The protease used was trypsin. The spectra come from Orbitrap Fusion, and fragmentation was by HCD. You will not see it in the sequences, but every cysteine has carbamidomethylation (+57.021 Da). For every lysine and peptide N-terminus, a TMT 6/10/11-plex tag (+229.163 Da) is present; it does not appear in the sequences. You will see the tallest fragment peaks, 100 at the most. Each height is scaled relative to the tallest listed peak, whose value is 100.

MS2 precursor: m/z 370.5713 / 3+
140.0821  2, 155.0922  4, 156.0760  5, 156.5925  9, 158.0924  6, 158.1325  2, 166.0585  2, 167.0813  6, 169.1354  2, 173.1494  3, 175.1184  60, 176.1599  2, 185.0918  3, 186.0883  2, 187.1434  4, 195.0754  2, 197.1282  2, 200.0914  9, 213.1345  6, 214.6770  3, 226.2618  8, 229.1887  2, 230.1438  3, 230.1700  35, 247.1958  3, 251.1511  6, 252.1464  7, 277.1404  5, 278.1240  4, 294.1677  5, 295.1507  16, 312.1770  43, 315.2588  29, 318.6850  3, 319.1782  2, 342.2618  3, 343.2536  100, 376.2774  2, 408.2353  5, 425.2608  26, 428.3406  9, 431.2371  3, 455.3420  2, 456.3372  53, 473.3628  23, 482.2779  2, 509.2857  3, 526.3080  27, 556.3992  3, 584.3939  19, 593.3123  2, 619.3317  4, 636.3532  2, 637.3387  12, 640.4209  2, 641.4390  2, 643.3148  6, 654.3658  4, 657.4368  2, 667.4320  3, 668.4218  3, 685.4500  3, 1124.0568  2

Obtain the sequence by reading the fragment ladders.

The uncharged mass of the precursor at m/z 370.5713 (3+) is 1108.692 Da.

The y ladder begins at 19.018 (water plus a proton) and is read from the C-terminus:
y1 175.1184: +156.1006 = R
y2 312.1770: +137.0586 = H
y3 425.2608: +113.0838 = L/I
y4 526.3080: +101.0472 = T
y5 654.3658: +128.0578 = Q
From the end of the y ladder to the whole peptide (MH+): 455.33 = a mass that would fit L/I + L/I, after taking off the terminal +229.16

b-ion ladder, read starting at the N-terminus, from a single proton (1.007):
b1 343.2536: +342.2463 = L/I with the terminal +229.16
b2 456.3372: +113.0836 = L/I
b3 584.3939: +128.0567 = Q

The peptide assignment is LLQTLHR, for which the calculated mass is 1108.692 Da. The mass differences alone cannot distinguish L from I.

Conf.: confident
Matched peaks: 175.12 [y_1], 312.18 [y_2], 156.59 [y_2 2+], 425.26 [y_3], 213.13 [y_3 2+], 526.31 [y_4], 654.37 [y_5], 343.25 [b_1], 456.34 [b_2], 584.39 [b_3], 158.09 [y_1-NH3], 294.17 [y_2-H2O], 295.15 [y_2-NH3], 408.24 [y_3-NH3], 509.29 [y_4-NH3], 636.35 [y_5-H2O], 637.34 [y_5-NH3], 318.69 [y_5-H2O 2+], 667.43 [b_4-H2O], 668.42 [b_4-NH3], 315.26 [a_1], 428.34 [a_2], 556.40 [a_3], 251.15 [int LH], 230.17 [cleaved tag]